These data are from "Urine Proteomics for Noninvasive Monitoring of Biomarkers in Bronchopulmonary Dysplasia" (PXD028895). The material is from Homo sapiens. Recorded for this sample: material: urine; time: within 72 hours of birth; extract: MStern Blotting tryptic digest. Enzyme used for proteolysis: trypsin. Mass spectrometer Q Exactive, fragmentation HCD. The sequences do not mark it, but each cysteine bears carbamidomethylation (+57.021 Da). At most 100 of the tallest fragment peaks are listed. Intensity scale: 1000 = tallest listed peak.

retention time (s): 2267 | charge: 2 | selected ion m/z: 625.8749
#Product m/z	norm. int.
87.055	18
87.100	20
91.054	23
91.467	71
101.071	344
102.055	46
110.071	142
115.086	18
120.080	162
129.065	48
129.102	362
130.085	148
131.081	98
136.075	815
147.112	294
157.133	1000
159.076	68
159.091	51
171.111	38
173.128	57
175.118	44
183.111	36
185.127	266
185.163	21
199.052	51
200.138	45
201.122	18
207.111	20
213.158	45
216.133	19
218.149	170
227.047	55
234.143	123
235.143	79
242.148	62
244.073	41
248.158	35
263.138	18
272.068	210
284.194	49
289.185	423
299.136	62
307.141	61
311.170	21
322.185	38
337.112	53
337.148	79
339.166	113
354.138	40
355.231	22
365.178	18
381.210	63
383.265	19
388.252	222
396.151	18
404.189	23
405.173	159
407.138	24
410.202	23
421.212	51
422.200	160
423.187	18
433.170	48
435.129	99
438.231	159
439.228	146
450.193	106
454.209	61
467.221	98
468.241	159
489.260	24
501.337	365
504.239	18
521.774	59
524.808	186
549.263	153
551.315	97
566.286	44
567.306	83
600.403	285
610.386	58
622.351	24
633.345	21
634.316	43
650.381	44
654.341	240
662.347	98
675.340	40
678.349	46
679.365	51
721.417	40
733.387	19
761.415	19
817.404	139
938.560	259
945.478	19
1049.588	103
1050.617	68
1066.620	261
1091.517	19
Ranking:
* ALQD[-18.0106]QLVLVAAK - 90%
PTMs: dehydration on D4
Bond coverage: 9 of 11
Order not shown by the fragments: A1-L2, Q5-L6
Peak identities:
| m/z | ion |
|---|---|
| 101.071 | imm Q |
| 129.102 | y1-H2O+ |
| 130.085 | y1-NH3+ |
| 147.112 | y1+ |
| 157.133 | a2+ |
| 185.127 | b2+ |
| 200.138 | y2-H2O+ |
| 201.122 | y2-NH3+ |
| 218.149 | y2+ |
| 242.148 | internal VAA |
| 284.194 | internal LVA |
| 289.185 | y3+ |
| 339.166 | internal LQD[-18.0106] |
| 354.138 | internal QD[-18.0106]Q |
| 355.231 | internal LVAA |
| 383.265 | internal VLVA |
| 388.252 | y4+ |
| 410.202 | b4+ |
| 438.231 | internal D[-18.0106]QLV |
| 467.221 | internal LQD[-18.0106]Q |
| 501.337 | y5+ |
| 524.808 | y10-H2O++ |
| 600.403 | y6+ |
| 634.316 | b6-NH3+ |
| 733.387 | b7-NH3+ |
| 938.560 | y9+ |
| 1049.588 | y10-NH3+ |
| 1066.620 | y10+ |